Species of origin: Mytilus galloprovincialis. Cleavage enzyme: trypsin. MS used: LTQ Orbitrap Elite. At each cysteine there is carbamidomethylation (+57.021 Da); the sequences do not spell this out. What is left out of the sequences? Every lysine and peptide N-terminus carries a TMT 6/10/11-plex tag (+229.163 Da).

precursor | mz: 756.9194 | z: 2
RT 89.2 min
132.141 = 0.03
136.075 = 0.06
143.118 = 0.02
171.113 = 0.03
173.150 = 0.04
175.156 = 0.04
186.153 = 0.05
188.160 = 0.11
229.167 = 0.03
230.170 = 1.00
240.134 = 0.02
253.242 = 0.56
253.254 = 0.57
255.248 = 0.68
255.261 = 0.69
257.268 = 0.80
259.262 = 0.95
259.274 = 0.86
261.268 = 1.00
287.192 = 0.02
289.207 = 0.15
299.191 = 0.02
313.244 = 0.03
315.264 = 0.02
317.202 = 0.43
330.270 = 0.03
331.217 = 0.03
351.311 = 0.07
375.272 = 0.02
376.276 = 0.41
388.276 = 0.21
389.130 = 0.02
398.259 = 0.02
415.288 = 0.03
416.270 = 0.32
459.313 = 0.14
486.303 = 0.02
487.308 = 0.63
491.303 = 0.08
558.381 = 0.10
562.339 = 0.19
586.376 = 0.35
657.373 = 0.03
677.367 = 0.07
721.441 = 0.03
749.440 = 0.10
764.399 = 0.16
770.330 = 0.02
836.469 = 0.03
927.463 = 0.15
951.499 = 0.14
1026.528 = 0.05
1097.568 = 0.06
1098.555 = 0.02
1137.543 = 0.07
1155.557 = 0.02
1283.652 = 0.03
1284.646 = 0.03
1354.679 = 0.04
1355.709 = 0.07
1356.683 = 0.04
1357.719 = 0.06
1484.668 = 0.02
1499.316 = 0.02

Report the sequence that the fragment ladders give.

The neutral mass of the precursor (m/z 756.9194, 2+) is 1511.824 Da.

The y-ion series, read from the C-terminus, with a start of 19.018 (water plus a proton):
y1 376.276: +357.258 = K(+229.16)
y2 491.303: +115.027 = D
y3 562.339: +71.036 = A
y4 677.367: +115.028 = D
y5 764.399: +87.032 = S
y6 927.463: +163.064 = Y
y7 1026.528: +99.065 = V
y8 1097.568: +71.040 = A
Remaining mass between the last y ion and MH+: 415.26 = a gap, perhaps S + V, after taking off the terminal +229.16

b ladder from the N-terminus, baseline proton = 1.007:
b1 317.202: +316.195 = S with the terminal +229.16
b2 416.270: +99.068 = V
b3 487.308: +71.038 = A
b4 586.376: +99.068 = V
b5 749.440: +163.064 = Y
b6 836.469: +87.029 = S
b7 951.499: +115.030 = D
What remains between the final b ion and the whole peptide (MH+, less water)? 543.32 = a gap, perhaps K(+229.16) + W

Calculated mass 1511.824 Da; matched peptide SVAVYSDADK.

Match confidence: 0.99
Marked peaks: 376.276: y1, 491.303: y2, 562.339: y3, 677.367: y4, 764.399: y5, 927.463: y6, 1026.528: y7, 1097.568: y8, 317.202: b1, 416.270: b2, 487.308: b3, 586.376: b4, 749.440: b5, 836.469: b6, 951.499: b7, 398.259: b2-H2O, 289.207: a1, 388.276: a2, 459.313: a3, 558.381: a4, 721.441: a5, 389.130: SDAD internal, 136.075: immonium Y, 230.170: whole tag